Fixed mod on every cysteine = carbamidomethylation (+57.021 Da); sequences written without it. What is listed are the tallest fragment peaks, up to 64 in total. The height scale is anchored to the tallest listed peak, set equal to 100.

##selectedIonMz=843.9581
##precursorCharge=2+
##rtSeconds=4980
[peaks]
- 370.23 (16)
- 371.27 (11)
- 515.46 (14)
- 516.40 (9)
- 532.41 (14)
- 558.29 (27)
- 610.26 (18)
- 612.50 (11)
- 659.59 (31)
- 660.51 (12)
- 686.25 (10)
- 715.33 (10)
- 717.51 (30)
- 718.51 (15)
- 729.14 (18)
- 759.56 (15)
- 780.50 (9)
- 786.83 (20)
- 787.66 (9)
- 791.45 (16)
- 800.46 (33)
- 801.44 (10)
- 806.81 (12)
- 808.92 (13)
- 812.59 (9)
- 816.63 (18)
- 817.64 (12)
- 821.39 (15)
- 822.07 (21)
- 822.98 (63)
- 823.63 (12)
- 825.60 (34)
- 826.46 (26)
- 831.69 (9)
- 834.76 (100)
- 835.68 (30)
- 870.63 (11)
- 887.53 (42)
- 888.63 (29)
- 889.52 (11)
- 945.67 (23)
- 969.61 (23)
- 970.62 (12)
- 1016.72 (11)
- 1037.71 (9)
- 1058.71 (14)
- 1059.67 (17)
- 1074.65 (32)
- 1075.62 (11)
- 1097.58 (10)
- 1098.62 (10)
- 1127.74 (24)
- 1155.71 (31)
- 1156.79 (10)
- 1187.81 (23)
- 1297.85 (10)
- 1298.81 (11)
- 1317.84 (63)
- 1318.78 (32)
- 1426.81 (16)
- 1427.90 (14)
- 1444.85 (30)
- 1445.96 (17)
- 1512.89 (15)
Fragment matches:
660.51 → y_6
717.51 → y_7
816.63 → y_8
945.67 → y_9
1074.65 → y_10
1187.81 → y_11
1444.85 → y_13
612.50 → b_5
870.63 → b_7
969.61 → b_8
1097.58 → b_10
1297.85 → b_12
1426.81 → b_13
1298.81 → y_12-NH3
834.76 → parent-H2O^2
718.51 → y_7 iso1
817.64 → y_8 iso1
970.62 → b_8 iso1
1075.62 → y_10 iso1
1427.90 → b_13 iso1
1445.96 → y_13 iso1
Candidate: LKEQLEEVGATVEIK selected as M+1
Match probability: 90%
Not ruled out: nothing close
PTMs: none | Molecular formula: C74H128N18O26 | Source protein: Large ribosomal subunit protein bL12 (rplL, A6QEJ2) | Position in protein: 108-122 | Observed mass: 1685.902 Da (M+1 peak)

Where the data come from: Sample origin: Staphylococcus aureus subsp. aureus str. Newman. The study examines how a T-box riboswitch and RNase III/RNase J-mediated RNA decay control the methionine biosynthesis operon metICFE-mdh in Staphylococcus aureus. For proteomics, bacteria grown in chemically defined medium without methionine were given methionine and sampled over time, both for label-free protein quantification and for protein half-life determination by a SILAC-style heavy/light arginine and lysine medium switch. Experimental condition: strain: Newman; material: cells; medium: chemically defined medium without methionine; treatment: methionine addition after methionine deprivation; dose: 10 mM methionine; time: 240 min after methionine addition; method: Orbitrap Elite, label-free. Digest: trypsin. MS2 fragmentation method: CID. Fragment tolerance: 0.5 m/z.